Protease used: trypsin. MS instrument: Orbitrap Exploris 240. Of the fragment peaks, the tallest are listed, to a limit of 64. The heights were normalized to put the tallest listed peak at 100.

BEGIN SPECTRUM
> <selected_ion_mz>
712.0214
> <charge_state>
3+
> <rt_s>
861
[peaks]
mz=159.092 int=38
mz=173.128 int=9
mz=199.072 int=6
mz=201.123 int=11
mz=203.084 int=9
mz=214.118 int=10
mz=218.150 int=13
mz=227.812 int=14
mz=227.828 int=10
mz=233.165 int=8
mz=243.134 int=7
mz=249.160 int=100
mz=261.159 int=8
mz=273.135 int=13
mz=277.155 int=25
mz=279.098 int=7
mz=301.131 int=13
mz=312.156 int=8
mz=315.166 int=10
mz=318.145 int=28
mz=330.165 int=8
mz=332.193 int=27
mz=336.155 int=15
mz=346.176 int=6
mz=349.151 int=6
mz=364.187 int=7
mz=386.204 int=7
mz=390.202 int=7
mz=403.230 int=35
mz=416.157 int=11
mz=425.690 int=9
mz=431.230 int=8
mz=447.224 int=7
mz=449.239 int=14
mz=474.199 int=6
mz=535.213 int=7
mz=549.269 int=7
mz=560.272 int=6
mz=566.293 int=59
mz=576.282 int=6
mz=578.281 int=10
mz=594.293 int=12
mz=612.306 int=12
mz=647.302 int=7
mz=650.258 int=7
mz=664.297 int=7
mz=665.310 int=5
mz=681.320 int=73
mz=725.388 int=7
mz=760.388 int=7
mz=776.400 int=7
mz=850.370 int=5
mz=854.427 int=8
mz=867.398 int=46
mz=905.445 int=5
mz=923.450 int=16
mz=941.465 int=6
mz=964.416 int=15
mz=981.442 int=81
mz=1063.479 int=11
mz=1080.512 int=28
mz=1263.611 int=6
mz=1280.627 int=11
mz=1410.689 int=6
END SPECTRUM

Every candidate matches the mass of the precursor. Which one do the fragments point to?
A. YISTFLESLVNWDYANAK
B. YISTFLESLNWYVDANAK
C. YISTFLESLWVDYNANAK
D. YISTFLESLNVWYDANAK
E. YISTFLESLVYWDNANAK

Answer: A, YISTFLESLVNWDYANAK. Matched b and y ions per candidate: 15 for A, 11 for B, 11 for C, 13 for D and 12 for E.

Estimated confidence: 99%
Interpreted peaks:
mz,ion
218.150,y_2
332.193,y_3
403.230,y_4
566.293,y_5
681.320,y_6
867.398,y_7
981.442,y_8
1080.512,y_9
1280.627,y_11
277.155,b_2
364.187,b_3
612.306,b_5
725.388,b_6
854.427,b_7
941.465,b_8
201.123,y_2-NH3
315.166,y_3-NH3
386.204,y_4-NH3
549.269,y_5-NH3
664.297,y_6-NH3
850.370,y_7-NH3
425.690,y_7-NH3++
964.416,y_8-NH3
1063.479,y_9-NH3
1263.611,y_11-NH3
346.176,b_3-H2O
447.224,b_4-H2O
594.293,b_5-H2O
923.450,b_8-H2O
249.160,a_2
214.118,internal VN
233.165,internal FL-CO
243.134,internal LE
261.159,internal FL
273.135,internal NW-CO
279.098,internal DY
301.131,internal NW
312.156,internal LES-H2O
318.145,internal STF-H2O
330.165,internal LES
336.155,internal STF
349.151,internal YAN
390.202,internal FLE
416.157,internal NWD
449.239,internal ISTF
159.092,immonium W